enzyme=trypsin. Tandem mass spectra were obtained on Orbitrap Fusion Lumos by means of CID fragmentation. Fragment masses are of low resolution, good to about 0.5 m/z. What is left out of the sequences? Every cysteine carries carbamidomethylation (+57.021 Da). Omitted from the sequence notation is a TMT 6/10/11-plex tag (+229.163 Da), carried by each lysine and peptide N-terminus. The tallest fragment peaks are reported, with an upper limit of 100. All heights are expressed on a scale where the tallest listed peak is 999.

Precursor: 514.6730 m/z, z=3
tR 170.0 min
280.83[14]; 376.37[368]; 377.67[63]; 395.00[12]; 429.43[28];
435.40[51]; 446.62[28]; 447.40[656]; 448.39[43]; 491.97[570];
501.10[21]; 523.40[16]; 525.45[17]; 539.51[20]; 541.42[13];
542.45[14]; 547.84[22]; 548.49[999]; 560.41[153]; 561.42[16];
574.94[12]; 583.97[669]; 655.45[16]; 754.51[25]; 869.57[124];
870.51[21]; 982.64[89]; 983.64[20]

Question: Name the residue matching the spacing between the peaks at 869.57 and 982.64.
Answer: Spacing 113.07 -> leucine or isoleucine (L/I), residue mass 113.08.

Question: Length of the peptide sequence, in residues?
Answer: It has 11 residues.

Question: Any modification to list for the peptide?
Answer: No.

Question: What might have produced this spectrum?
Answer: {"VIVGGVDLLAK": "very high, 99%"}

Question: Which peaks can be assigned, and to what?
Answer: 376.37 -> y_1, 377.67 -> b_6++, 429.43 -> y_2-H2O, 447.40 -> y_2, 448.39 -> y_2 isotope, 491.97 -> b_8++, 539.51 -> b_9-H2O++, 541.42 -> b_3, 548.49 -> b_9++, 560.41 -> y_3, 561.42 -> y_3 isotope, 583.97 -> b_10++, 754.51 -> b_6, 869.57 -> b_7, 870.51 -> b_7 isotope, 982.64 -> b_8